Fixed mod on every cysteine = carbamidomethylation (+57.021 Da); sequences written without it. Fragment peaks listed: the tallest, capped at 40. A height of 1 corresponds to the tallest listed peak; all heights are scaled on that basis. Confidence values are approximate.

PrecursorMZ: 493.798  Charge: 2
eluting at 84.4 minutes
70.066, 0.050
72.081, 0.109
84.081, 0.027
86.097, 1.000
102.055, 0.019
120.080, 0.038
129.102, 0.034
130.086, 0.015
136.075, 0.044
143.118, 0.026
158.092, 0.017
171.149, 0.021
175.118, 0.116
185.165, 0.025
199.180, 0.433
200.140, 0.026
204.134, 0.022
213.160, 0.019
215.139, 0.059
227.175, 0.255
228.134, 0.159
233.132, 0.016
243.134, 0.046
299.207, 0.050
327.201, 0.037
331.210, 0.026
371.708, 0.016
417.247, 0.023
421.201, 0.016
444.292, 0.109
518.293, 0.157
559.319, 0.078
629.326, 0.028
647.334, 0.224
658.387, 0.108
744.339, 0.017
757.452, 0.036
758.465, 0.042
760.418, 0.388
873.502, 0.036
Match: LLIETLER [99%]
Mods: none; Formula: C44H79N11O14; From protein: SIR2-like domain-containing protein (BATR1942_18100, A0ABM5M326); Residues: 372-379; Protein's organism: Bacillus atrophaeus; Measured neutral mass: 985.581 Da
Annotated peaks: immonium L/I 86.097, a2 199.180, y6 760.418, b2 227.175, y5 647.334, y4 518.293, y1 175.118, internal-TL 215.139, internal-IE 243.134, y7 873.502, y5-H2O 629.326, y3 417.247, immonium E 102.055, y1-NH3 158.092, y6-H2O^2+ 371.708
Apparently also in the isolation window: GGLVVDIGVR, 2+, precursor 492.80. Ions: b3 228.134, b4 327.201, y3 331.210, y4 444.292, y5 559.319, y6 658.387, y7 757.452

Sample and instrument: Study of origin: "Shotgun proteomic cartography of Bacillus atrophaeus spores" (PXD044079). The sample under study is from Bacillus atrophaeus ATCC 9372. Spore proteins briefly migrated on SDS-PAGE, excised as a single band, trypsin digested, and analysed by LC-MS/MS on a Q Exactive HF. Sample details: strain: ATCC 9372; material: spores; extract: SDS-PAGE single band, trypsin digest. Enzyme: trypsin. Instrument: Q Exactive HF.